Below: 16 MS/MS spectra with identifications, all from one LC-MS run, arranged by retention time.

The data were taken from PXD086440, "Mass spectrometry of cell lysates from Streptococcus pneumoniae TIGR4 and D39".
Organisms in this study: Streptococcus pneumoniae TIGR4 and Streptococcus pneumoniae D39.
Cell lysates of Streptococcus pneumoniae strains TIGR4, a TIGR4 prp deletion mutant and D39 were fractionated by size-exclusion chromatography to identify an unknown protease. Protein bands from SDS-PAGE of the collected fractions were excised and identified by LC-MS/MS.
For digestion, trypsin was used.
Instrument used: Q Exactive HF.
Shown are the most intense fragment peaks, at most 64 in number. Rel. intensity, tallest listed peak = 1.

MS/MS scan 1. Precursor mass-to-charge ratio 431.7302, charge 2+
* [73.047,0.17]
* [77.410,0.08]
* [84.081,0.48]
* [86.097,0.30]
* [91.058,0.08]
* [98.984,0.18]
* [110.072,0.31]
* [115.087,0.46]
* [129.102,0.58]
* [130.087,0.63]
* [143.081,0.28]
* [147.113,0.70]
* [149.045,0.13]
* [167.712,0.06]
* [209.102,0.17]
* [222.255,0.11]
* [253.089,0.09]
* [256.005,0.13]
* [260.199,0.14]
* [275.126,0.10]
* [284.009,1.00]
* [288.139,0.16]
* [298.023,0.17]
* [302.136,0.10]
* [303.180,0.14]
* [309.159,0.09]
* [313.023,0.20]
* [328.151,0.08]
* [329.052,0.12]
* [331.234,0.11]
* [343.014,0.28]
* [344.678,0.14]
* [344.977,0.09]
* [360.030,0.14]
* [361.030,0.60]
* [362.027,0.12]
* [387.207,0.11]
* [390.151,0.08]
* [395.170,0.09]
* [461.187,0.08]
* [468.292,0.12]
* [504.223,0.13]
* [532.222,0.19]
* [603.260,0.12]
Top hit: AADHHAIK
Confidence: 99%
Molecular formula: C37H59N13O11 | Protein's organism: Streptococcus pneumoniae | Measured neutral mass: 861.446 Da
What each peak is:
* [73.047,0.17] ?
* [77.410,0.08] ?
* [84.081,0.48] immonium K-NH3
* [86.097,0.30] immonium L/I
* [91.058,0.08] ?
* [98.984,0.18] ?
* [110.072,0.31] immonium H
* [115.087,0.46] a2+
* [129.102,0.58] y1-H2O+
* [130.087,0.63] y1-NH3+
* [143.081,0.28] b2+
* [147.113,0.70] y1+
* [149.045,0.13] ?
* [167.712,0.06] ?
* [209.102,0.17] ?
* [222.255,0.11] ?
* [253.089,0.09] ?
* [256.005,0.13] ?
* [260.199,0.14] y2+
* [275.126,0.10] ?
* [284.009,1.00] ?
* [288.139,0.16] ?
* [298.023,0.17] ?
* [302.136,0.10] b6++
* [303.180,0.14] y5++
* [309.159,0.09] ?
* [313.023,0.20] ?
* [328.151,0.08] ?
* [329.052,0.12] ?
* [331.234,0.11] y3+
* [343.014,0.28] ?
* [344.678,0.14] ?
* [344.977,0.09] ?
* [360.030,0.14] ?
* [361.030,0.60] ?
* [362.027,0.12] ?
* [387.207,0.11] y7-H2O++
* [390.151,0.08] internal-DHH
* [395.170,0.09] b4+
* [461.187,0.08] internal-ADHH
* [468.292,0.12] y4+
* [504.223,0.13] ?
* [532.222,0.19] b5+
* [603.260,0.12] b6+

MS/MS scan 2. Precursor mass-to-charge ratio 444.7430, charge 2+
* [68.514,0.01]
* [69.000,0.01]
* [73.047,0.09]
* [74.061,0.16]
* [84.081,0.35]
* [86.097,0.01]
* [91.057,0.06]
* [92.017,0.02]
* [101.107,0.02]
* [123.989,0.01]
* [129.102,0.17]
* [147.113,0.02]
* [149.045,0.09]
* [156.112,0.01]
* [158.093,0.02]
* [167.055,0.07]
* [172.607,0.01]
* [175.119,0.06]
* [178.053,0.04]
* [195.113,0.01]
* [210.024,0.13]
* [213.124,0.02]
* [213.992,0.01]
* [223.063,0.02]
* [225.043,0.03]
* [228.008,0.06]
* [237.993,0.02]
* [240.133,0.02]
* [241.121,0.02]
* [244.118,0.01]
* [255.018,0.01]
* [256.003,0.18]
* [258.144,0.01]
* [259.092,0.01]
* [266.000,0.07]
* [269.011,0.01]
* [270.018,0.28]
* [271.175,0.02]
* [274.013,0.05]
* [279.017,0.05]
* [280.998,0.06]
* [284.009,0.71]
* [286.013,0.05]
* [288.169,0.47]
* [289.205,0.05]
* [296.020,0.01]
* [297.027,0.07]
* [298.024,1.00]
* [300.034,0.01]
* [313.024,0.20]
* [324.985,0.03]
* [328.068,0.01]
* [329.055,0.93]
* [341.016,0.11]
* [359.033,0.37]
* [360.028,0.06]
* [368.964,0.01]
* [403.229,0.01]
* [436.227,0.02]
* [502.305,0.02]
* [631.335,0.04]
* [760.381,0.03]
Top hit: KEEVDLR
Confidence: 90%
Molecular formula: C37H65N11O14 | Protein's organism: Streptococcus pneumoniae | Measured neutral mass: 887.471 Da
What each peak is:
* [68.514,0.01] ?
* [69.000,0.01] ?
* [73.047,0.09] ?
* [74.061,0.16] ?
* [84.081,0.35] immonium K-NH3
* [86.097,0.01] immonium L/I
* [91.057,0.06] ?
* [92.017,0.02] ?
* [101.107,0.02] a1+
* [123.989,0.01] ?
* [129.102,0.17] ?
* [147.113,0.02] ?
* [149.045,0.09] ?
* [156.112,0.01] ?
* [158.093,0.02] y1-NH3+
* [167.055,0.07] ?
* [172.607,0.01] ?
* [175.119,0.06] y1+
* [178.053,0.04] ?
* [195.113,0.01] ?
* [210.024,0.13] ?
* [213.124,0.02] ?
* [213.992,0.01] ?
* [223.063,0.02] ?
* [225.043,0.03] ?
* [228.008,0.06] ?
* [237.993,0.02] ?
* [240.133,0.02] b2-H2O+
* [241.121,0.02] b2-NH3+
* [244.118,0.01] ?
* [255.018,0.01] ?
* [256.003,0.18] ?
* [258.144,0.01] b2+
* [259.092,0.01] ?
* [266.000,0.07] ?
* [269.011,0.01] ?
* [270.018,0.28] ?
* [271.175,0.02] y2-NH3+
* [274.013,0.05] ?
* [279.017,0.05] ?
* [280.998,0.06] ?
* [284.009,0.71] ?
* [286.013,0.05] ?
* [288.169,0.47] ?
* [289.205,0.05] ?
* [296.020,0.01] ?
* [297.027,0.07] ?
* [298.024,1.00] ?
* [300.034,0.01] ?
* [313.024,0.20] ?
* [324.985,0.03] ?
* [328.068,0.01] ?
* [329.055,0.93] ?
* [341.016,0.11] ?
* [359.033,0.37] ?
* [360.028,0.06] ?
* [368.964,0.01] ?
* [403.229,0.01] y3+
* [436.227,0.02] p-NH3++
* [502.305,0.02] ?
* [631.335,0.04] y5+
* [760.381,0.03] y6+

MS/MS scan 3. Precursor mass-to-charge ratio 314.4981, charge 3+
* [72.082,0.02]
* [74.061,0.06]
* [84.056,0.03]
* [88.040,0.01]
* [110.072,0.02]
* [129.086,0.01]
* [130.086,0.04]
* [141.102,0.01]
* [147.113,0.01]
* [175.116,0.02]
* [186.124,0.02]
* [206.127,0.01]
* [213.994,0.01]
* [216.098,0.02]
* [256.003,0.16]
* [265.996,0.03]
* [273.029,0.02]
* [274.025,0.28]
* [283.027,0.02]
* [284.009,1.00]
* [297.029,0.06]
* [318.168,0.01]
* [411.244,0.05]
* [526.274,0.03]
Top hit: TTNVDHVR
Confidence: 90%
Molecular formula: C38H64N14O14 | Protein's organism: Streptococcus pneumoniae | Measured neutral mass: 940.472 Da
What each peak is:
* [72.082,0.02] immonium V
* [74.061,0.06] a1+
* [84.056,0.03] ?
* [88.040,0.01] immonium D
* [110.072,0.02] immonium H
* [129.086,0.01] y2-NH3++
* [130.086,0.04] ?
* [141.102,0.01] ?
* [147.113,0.01] ?
* [175.116,0.02] y1+
* [186.124,0.02] ?
* [206.127,0.01] y3++
* [213.994,0.01] ?
* [216.098,0.02] ?
* [256.003,0.16] ?
* [265.996,0.03] ?
* [273.029,0.02] ?
* [274.025,0.28] ?
* [283.027,0.02] ?
* [284.009,1.00] ?
* [297.029,0.06] ?
* [318.168,0.01] ?
* [411.244,0.05] y3+
* [526.274,0.03] y4+

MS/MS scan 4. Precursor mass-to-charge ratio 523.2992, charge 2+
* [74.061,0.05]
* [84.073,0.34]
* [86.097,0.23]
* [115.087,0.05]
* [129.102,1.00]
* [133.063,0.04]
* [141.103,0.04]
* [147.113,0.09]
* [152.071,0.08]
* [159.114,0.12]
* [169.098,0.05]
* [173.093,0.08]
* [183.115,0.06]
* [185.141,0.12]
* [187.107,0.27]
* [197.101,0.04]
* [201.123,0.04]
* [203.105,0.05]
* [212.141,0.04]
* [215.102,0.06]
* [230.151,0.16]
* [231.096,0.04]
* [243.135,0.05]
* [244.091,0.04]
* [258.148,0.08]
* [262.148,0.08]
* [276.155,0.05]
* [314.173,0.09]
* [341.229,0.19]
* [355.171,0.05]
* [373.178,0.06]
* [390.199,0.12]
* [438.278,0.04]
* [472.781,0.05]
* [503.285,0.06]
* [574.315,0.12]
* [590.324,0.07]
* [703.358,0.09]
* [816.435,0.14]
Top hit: TKLEALNEK
Confidence: 99%
Molecular formula: C45H80N12O16 | Protein's organism: Streptococcus pneumoniae | Measured neutral mass: 1044.584 Da
What each peak is:
* [74.061,0.05] a1+
* [84.073,0.34] ?
* [86.097,0.23] immonium L/I
* [115.087,0.05] ?
* [129.102,1.00] y1-H2O+
* [133.063,0.04] ?
* [141.103,0.04] ?
* [147.113,0.09] y1+
* [152.071,0.08] ?
* [159.114,0.12] ?
* [169.098,0.05] ?
* [173.093,0.08] ?
* [183.115,0.06] ?
* [185.141,0.12] ?
* [187.107,0.27] ?
* [197.101,0.04] ?
* [201.123,0.04] ?
* [203.105,0.05] ?
* [212.141,0.04] b2-H2O+
* [215.102,0.06] ?
* [230.151,0.16] b2+
* [231.096,0.04] ?
* [243.135,0.05] y4-H2O++
* [244.091,0.04] ?
* [258.148,0.08] y2-H2O+
* [262.148,0.08] ?
* [276.155,0.05] y2+
* [314.173,0.09] internal-LEA
* [341.229,0.19] ?
* [355.171,0.05] ?
* [373.178,0.06] y3-NH3+
* [390.199,0.12] y3+
* [438.278,0.04] ?
* [472.781,0.05] y8++
* [503.285,0.06] y4+
* [574.315,0.12] y5+
* [590.324,0.07] ?
* [703.358,0.09] y6+
* [816.435,0.14] y7+

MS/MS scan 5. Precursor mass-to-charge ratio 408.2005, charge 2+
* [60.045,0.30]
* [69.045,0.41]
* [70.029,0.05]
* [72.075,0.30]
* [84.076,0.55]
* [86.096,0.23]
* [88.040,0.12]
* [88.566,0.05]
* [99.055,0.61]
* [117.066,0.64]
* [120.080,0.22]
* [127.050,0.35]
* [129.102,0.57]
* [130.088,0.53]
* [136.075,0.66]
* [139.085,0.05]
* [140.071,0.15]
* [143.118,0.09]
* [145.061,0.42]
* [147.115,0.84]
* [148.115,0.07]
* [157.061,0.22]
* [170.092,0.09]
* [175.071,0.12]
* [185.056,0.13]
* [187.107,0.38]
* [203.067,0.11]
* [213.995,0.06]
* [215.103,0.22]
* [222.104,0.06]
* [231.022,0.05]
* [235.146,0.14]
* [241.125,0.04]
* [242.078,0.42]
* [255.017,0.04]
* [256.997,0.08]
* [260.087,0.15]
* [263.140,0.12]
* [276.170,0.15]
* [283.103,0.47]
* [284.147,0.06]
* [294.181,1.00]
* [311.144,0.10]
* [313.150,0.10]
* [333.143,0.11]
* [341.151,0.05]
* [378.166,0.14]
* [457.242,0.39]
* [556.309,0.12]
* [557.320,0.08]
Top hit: GSDVYFK
Confidence: 99%
Molecular formula: C38H54N8O12 | Protein's organism: Streptococcus pneumoniae | Measured neutral mass: 814.386 Da
What each peak is:
* [60.045,0.30] immonium S
* [69.045,0.41] ?
* [70.029,0.05] ?
* [72.075,0.30] ?
* [84.076,0.55] ?
* [86.096,0.23] ?
* [88.040,0.12] immonium D
* [88.566,0.05] ?
* [99.055,0.61] ?
* [117.066,0.64] a2+
* [120.080,0.22] immonium F
* [127.050,0.35] b2-H2O+
* [129.102,0.57] y1-H2O+
* [130.088,0.53] y1-NH3+
* [136.075,0.66] immonium Y
* [139.085,0.05] ?
* [140.071,0.15] ?
* [143.118,0.09] ?
* [145.061,0.42] b2+
* [147.115,0.84] y1+
* [148.115,0.07] ?
* [157.061,0.22] ?
* [170.092,0.09] ?
* [175.071,0.12] internal-SD-CO
* [185.056,0.13] internal-SD-H2O
* [187.107,0.38] internal-DV-CO
* [203.067,0.11] internal-SD
* [213.995,0.06] ?
* [215.103,0.22] internal-DV
* [222.104,0.06] ?
* [231.022,0.05] ?
* [235.146,0.14] ?
* [241.125,0.04] ?
* [242.078,0.42] b3-H2O+
* [255.017,0.04] ?
* [256.997,0.08] ?
* [260.087,0.15] b3+
* [263.140,0.12] internal-VY
* [276.170,0.15] y2-H2O+
* [283.103,0.47] ?
* [284.147,0.06] ?
* [294.181,1.00] y2+
* [311.144,0.10] ?
* [313.150,0.10] ?
* [333.143,0.11] ?
* [341.151,0.05] b4-H2O+
* [378.166,0.14] internal-DVY
* [457.242,0.39] y3+
* [556.309,0.12] y4+
* [557.320,0.08] ?

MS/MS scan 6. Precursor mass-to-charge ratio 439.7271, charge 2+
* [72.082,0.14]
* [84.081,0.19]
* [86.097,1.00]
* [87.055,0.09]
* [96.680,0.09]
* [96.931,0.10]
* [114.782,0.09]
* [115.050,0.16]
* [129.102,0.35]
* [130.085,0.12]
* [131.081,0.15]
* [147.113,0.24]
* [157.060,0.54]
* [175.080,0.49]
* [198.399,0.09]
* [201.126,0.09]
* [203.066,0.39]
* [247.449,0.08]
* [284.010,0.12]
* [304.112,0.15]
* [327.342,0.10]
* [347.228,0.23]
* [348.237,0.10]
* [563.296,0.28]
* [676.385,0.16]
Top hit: SDLTDSLK
Confidence: 99%
Molecular formula: C36H63N9O16 | Protein's organism: Streptococcus pneumoniae | Measured neutral mass: 877.440 Da
What each peak is:
* [72.082,0.14] ?
* [84.081,0.19] immonium K-NH3
* [86.097,1.00] immonium L/I
* [87.055,0.09] ?
* [96.680,0.09] ?
* [96.931,0.10] ?
* [114.782,0.09] ?
* [115.050,0.16] ?
* [129.102,0.35] y1-H2O+
* [130.085,0.12] y1-NH3+
* [131.081,0.15] ?
* [147.113,0.24] y1+
* [157.060,0.54] ?
* [175.080,0.49] ?
* [198.399,0.09] ?
* [201.126,0.09] ?
* [203.066,0.39] b2+
* [247.449,0.08] ?
* [284.010,0.12] ?
* [304.112,0.15] internal-TDS
* [327.342,0.10] ?
* [347.228,0.23] y3+
* [348.237,0.10] ?
* [563.296,0.28] y5+
* [676.385,0.16] y6+

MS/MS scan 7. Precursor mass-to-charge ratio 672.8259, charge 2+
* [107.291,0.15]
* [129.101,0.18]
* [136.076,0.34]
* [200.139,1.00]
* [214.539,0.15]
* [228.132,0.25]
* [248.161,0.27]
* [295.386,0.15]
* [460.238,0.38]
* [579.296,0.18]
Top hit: NIYLEDHPDTK
Confidence: 90%
Molecular formula: C59H89N15O21 | Protein's organism: Streptococcus pneumoniae | Measured neutral mass: 1343.637 Da
What each peak is:
* [107.291,0.15] ?
* [129.101,0.18] y1-H2O+
* [136.076,0.34] immonium Y
* [200.139,1.00] a2+
* [214.539,0.15] ?
* [228.132,0.25] b2+
* [248.161,0.27] y2+
* [295.386,0.15] ?
* [460.238,0.38] y4+
* [579.296,0.18] y5-H2O+

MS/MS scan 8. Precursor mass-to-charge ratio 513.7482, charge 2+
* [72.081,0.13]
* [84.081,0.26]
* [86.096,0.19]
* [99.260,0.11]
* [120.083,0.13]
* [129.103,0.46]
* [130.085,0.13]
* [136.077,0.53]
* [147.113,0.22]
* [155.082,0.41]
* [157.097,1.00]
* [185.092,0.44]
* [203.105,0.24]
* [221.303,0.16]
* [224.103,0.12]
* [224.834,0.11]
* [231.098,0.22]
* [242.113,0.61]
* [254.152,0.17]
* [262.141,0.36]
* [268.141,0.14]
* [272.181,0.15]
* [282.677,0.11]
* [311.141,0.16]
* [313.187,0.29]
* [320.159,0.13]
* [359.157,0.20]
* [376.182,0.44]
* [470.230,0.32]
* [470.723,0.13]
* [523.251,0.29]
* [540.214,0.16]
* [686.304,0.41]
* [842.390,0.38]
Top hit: SPGVYFNDK
Confidence: 99%
Molecular formula: C47H67N11O15 | Protein's organism: Streptococcus pneumoniae | Measured neutral mass: 1025.482 Da
What each peak is:
* [72.081,0.13] immonium V
* [84.081,0.26] immonium K-NH3
* [86.096,0.19] ?
* [99.260,0.11] ?
* [120.083,0.13] immonium F
* [129.103,0.46] y1-H2O+
* [130.085,0.13] y1-NH3+
* [136.077,0.53] immonium Y
* [147.113,0.22] y1+
* [155.082,0.41] internal-PG
* [157.097,1.00] a2+
* [185.092,0.44] b2+
* [203.105,0.24] ?
* [221.303,0.16] ?
* [224.103,0.12] b3-H2O+
* [224.834,0.11] ?
* [231.098,0.22] ?
* [242.113,0.61] b3+
* [254.152,0.17] internal-PGV
* [262.141,0.36] y2+
* [268.141,0.14] ?
* [272.181,0.15] ?
* [282.677,0.11] ?
* [311.141,0.16] internal-YF
* [313.187,0.29] ?
* [320.159,0.13] internal-GVY
* [359.157,0.20] y3-NH3+
* [376.182,0.44] y3+
* [470.230,0.32] y8++
* [470.723,0.13] ?
* [523.251,0.29] y4+
* [540.214,0.16] ?
* [686.304,0.41] y5+
* [842.390,0.38] ?

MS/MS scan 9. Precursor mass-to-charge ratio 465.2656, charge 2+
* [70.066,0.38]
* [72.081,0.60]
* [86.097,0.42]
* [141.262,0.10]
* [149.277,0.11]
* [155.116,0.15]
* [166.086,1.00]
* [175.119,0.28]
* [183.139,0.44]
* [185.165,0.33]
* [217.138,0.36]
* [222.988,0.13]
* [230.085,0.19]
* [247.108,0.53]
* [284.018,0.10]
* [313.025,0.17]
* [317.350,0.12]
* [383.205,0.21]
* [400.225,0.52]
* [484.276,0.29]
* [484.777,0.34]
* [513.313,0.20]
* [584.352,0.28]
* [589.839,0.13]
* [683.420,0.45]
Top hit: VM[+15.9949]VALPGAR
Confidence: 99%
Molecular formula: C40H72N12O11S | Protein's organism: Streptococcus pneumoniae | Measured neutral mass: 928.517 Da
What each peak is:
* [70.066,0.38] immonium P
* [72.081,0.60] immonium V
* [86.097,0.42] immonium L/I
* [141.262,0.10] ?
* [149.277,0.11] ?
* [155.116,0.15] ?
* [166.086,1.00] ?
* [175.119,0.28] y1+
* [183.139,0.44] ?
* [185.165,0.33] ?
* [217.138,0.36] ?
* [222.988,0.13] ?
* [230.085,0.19] ?
* [247.108,0.53] b2+
* [284.018,0.10] ?
* [313.025,0.17] ?
* [317.350,0.12] ?
* [383.205,0.21] y4-NH3+
* [400.225,0.52] y4+
* [484.276,0.29] ?
* [484.777,0.34] ?
* [513.313,0.20] y5+
* [584.352,0.28] y6+
* [589.839,0.13] ?
* [683.420,0.45] y7+

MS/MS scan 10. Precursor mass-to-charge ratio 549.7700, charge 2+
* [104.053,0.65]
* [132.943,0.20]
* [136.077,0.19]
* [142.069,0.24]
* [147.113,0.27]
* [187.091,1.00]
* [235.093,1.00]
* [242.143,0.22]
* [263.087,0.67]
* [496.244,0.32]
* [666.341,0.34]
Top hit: MMVAGLYADK
Confidence: 90%
Molecular formula: C48H79N11O14S2 | Protein's organism: Streptococcus pneumoniae | Measured neutral mass: 1097.525 Da
What each peak is:
* [104.053,0.65] immonium M
* [132.943,0.20] ?
* [136.077,0.19] immonium Y
* [142.069,0.24] ?
* [147.113,0.27] y1+
* [187.091,1.00] ?
* [235.093,1.00] a2+
* [242.143,0.22] ?
* [263.087,0.67] b2+
* [496.244,0.32] y4+
* [666.341,0.34] y6+

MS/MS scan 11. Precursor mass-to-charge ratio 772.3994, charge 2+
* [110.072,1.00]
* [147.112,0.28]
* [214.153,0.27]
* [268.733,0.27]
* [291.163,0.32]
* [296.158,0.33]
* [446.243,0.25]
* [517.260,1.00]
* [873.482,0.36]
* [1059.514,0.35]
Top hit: AYIHWDKLPEGSK
Confidence: 90%
Molecular formula: C72H106N18O20 | Protein's organism: Streptococcus pneumoniae | Measured neutral mass: 1542.784 Da
What each peak is:
* [110.072,1.00] immonium H
* [147.112,0.28] y1+
* [214.153,0.27] ?
* [268.733,0.27] ?
* [291.163,0.32] y3+
* [296.158,0.33] ?
* [446.243,0.25] ?
* [517.260,1.00] y5+
* [873.482,0.36] y8+
* [1059.514,0.35] ?

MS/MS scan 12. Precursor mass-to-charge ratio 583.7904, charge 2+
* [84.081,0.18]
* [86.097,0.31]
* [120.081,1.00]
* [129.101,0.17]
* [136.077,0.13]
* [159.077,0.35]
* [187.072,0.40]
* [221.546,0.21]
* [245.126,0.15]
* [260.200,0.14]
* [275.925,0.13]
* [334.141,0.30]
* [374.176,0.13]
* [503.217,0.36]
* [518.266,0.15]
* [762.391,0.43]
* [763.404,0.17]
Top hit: GEFAPFEEIK
Confidence: 90%
Molecular formula: C55H79N11O17 | Protein's organism: Streptococcus pneumoniae | Measured neutral mass: 1165.566 Da
What each peak is:
* [84.081,0.18] immonium K-NH3
* [86.097,0.31] immonium L/I
* [120.081,1.00] immonium F
* [129.101,0.17] y1-H2O+
* [136.077,0.13] ?
* [159.077,0.35] a2+
* [187.072,0.40] b2+
* [221.546,0.21] ?
* [245.126,0.15] internal-PF
* [260.200,0.14] y2+
* [275.925,0.13] ?
* [334.141,0.30] b3+
* [374.176,0.13] ?
* [503.217,0.36] internal-PFEE
* [518.266,0.15] ?
* [762.391,0.43] y6+
* [763.404,0.17] ?

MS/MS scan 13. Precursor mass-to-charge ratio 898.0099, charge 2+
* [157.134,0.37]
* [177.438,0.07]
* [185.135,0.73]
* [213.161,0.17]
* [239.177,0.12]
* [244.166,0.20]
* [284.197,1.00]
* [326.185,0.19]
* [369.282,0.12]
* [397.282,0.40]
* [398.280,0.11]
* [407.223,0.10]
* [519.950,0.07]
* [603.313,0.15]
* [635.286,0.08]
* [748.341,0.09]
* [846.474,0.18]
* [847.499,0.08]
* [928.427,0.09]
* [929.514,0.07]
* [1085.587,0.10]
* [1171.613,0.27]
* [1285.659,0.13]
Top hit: AIVLINPNNPTGALYPK
Confidence: 90%
Molecular formula: C83H135N21O23 | Protein's organism: Streptococcus pneumoniae | Measured neutral mass: 1794.005 Da
What each peak is:
* [157.134,0.37] a2+
* [177.438,0.07] ?
* [185.135,0.73] ?
* [213.161,0.17] internal-IV
* [239.177,0.12] ?
* [244.166,0.20] y2+
* [284.197,1.00] b3+
* [326.185,0.19] ?
* [369.282,0.12] ?
* [397.282,0.40] b4+
* [398.280,0.11] ?
* [407.223,0.10] ?
* [519.950,0.07] ?
* [603.313,0.15] internal-PTGALY
* [635.286,0.08] ?
* [748.341,0.09] ?
* [846.474,0.18] y8+
* [847.499,0.08] ?
* [928.427,0.09] ?
* [929.514,0.07] ?
* [1085.587,0.10] ?
* [1171.613,0.27] y11+
* [1285.659,0.13] y12+

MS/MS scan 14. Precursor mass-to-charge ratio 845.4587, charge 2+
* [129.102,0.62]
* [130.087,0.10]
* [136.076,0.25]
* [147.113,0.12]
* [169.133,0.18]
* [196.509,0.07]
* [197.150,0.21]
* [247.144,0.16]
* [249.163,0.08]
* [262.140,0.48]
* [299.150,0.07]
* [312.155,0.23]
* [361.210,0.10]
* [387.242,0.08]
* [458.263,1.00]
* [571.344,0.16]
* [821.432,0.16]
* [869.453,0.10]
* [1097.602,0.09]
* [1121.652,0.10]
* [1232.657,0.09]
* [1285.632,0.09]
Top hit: KLYSTYLSYLPVDK
Confidence: 99%
Molecular formula: C81H124N16O23 | Protein's organism: Streptococcus pneumoniae | Measured neutral mass: 1688.903 Da
What each peak is:
* [129.102,0.62] y1-H2O+
* [130.087,0.10] y1-NH3+
* [136.076,0.25] immonium Y
* [147.113,0.12] y1+
* [169.133,0.18] ?
* [196.509,0.07] ?
* [197.150,0.21] ?
* [247.144,0.16] ?
* [249.163,0.08] ?
* [262.140,0.48] y2+
* [299.150,0.07] ?
* [312.155,0.23] internal-PVD
* [361.210,0.10] y3+
* [387.242,0.08] b3-H2O+
* [458.263,1.00] y4+
* [571.344,0.16] y5+
* [821.432,0.16] y7+
* [869.453,0.10] ?
* [1097.602,0.09] y9+
* [1121.652,0.10] ?
* [1232.657,0.09] b10+
* [1285.632,0.09] ?

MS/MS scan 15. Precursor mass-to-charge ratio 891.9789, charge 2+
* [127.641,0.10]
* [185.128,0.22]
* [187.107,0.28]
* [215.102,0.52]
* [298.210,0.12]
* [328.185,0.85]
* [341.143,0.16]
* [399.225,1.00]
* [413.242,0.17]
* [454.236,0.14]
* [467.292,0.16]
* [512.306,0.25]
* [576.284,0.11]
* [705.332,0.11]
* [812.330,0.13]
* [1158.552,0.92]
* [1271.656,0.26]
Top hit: DVLALLPENIENDSIK
Confidence: 90%
Molecular formula: C78H131N19O28 | Protein's organism: Streptococcus pneumoniae | Measured neutral mass: 1781.943 Da
What each peak is:
* [127.641,0.10] ?
* [185.128,0.22] internal-LA
* [187.107,0.28] a2+
* [215.102,0.52] b2+
* [298.210,0.12] internal-LAL
* [328.185,0.85] b3+
* [341.143,0.16] internal-PEN
* [399.225,1.00] b4+
* [413.242,0.17] ?
* [454.236,0.14] ?
* [467.292,0.16] ?
* [512.306,0.25] b5+
* [576.284,0.11] ?
* [705.332,0.11] y6+
* [812.330,0.13] ?
* [1158.552,0.92] y10+
* [1271.656,0.26] y11+

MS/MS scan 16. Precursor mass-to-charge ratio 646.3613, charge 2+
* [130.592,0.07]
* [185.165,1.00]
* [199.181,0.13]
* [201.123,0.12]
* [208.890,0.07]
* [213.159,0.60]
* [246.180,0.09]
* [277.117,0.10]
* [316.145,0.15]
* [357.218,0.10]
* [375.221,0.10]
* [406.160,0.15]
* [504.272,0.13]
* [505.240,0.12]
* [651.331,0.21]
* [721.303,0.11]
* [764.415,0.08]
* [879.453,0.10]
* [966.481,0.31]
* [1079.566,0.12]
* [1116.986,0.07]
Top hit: VLISDIFEEVK
Confidence: 99%
Molecular formula: C60H98N12O19 | Protein's organism: Streptococcus pneumoniae | Measured neutral mass: 1290.708 Da
What each peak is:
* [130.592,0.07] ?
* [185.165,1.00] a2+
* [199.181,0.13] ?
* [201.123,0.12] internal-IS
* [208.890,0.07] ?
* [213.159,0.60] b2+
* [246.180,0.09] y2+
* [277.117,0.10] internal-FE
* [316.145,0.15] ?
* [357.218,0.10] y3-H2O+
* [375.221,0.10] y3+
* [406.160,0.15] internal-FEE
* [504.272,0.13] y4+
* [505.240,0.12] ?
* [651.331,0.21] y5+
* [721.303,0.11] ?
* [764.415,0.08] y6+
* [879.453,0.10] y7+
* [966.481,0.31] y8+
* [1079.566,0.12] y9+
* [1116.986,0.07] ?